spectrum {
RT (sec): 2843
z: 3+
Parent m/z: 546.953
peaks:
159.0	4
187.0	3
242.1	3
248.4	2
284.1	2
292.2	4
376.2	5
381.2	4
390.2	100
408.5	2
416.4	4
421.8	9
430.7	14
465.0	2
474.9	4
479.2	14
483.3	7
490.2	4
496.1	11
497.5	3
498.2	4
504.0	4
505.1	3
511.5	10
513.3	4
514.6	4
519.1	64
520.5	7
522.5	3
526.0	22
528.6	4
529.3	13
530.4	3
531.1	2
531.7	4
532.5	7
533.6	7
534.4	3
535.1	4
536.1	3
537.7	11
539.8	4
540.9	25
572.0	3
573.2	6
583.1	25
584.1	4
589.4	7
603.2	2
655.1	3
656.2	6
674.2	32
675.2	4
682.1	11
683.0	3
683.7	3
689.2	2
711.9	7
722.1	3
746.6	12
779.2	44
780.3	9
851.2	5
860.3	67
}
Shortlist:
1) (tmt)-LDDTWPVSPHSR: high
PTMs: a TMT 6/10/11-plex tag on the N-terminus; Theoretical neutral mass: 1637.8365 Da; Bond coverage: 6 of 11; Protein match: HCLS1-associated protein X-1 (Hax1, O35387); Location: 170-181; Neutral mass: 1637.837 Da
Matched peaks:
159.0 → imm(W)
390.2 → y7(2+)
430.7 → b5(2+)
479.2 → b6(2+)
483.3 → y8(2+)
496.1 → y4
533.6 → y9(2+)
540.9 → precursor-H2O(3+)
573.2 → b3
583.1 → y5
584.1 → y5 isotope
656.2 → b4-H2O
674.2 → b4
675.2 → b4 isotope
682.1 → y6
683.0 → y6 isotope
779.2 → y7
780.3 → y7 isotope
860.3 → b5

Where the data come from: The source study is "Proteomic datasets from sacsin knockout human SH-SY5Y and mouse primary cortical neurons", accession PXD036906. The sample analysed here came from Mus musculus. The enzyme used for digestion was trypsin. The method of fragmentation was CID. Fragment m/z values are accurate only to about 0.5.